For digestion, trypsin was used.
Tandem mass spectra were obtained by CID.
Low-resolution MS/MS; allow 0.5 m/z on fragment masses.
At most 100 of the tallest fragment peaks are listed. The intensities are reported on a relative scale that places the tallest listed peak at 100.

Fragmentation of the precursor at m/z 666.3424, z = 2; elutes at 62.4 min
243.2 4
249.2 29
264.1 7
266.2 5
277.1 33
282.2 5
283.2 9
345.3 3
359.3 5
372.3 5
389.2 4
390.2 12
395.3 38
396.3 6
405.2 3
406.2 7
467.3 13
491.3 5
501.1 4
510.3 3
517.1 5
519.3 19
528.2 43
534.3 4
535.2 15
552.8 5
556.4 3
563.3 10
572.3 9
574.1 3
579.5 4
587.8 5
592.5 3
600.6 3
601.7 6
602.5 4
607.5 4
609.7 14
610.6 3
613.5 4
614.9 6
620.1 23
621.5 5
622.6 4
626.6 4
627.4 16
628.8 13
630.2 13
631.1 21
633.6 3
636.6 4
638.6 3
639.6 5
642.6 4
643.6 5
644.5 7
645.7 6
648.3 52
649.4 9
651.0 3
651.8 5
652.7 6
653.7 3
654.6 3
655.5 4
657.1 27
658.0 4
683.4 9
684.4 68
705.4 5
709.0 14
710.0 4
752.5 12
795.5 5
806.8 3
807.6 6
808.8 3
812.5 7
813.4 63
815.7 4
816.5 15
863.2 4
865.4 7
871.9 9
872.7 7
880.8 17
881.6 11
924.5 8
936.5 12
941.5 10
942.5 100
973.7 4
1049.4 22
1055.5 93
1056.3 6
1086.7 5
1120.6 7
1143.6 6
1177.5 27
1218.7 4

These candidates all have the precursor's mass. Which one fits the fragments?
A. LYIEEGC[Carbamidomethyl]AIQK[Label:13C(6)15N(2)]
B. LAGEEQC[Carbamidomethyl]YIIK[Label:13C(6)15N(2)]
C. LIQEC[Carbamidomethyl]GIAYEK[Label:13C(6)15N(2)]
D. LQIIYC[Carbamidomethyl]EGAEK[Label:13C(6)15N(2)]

A, i.e. LYIEEGC[Carbamidomethyl]AIQK[Label:13C(6)15N(2)]. b and y ions that find a matching peak: 20 for A, 4 for B, 6 for C and 4 for D.

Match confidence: confident
Fragment assignments: y8+ (942.5), y9+ (1055.5), y6+ (684.4), y7+ (813.4), b5+ (648.3), y9++ (528.2), b2+ (277.1), a2+ (249.2), precursor-H2O++ (657.1), b10+ (1177.5), b9+ (1049.4), b4+ (519.3), y5+ (627.4), y10++ (609.7), y4+ (467.3), b8+ (936.5), b3+ (390.2), b5+ isotope (649.4), y2+ (283.2), y8-H2O+ (924.5), b7+ (865.4), y9+ isotope (1056.3), y3+ (396.3), b6+ (705.4), b3-H2O+ (372.3), y2-NH3+ (266.2), a4+ (491.3), y10+ (1218.7)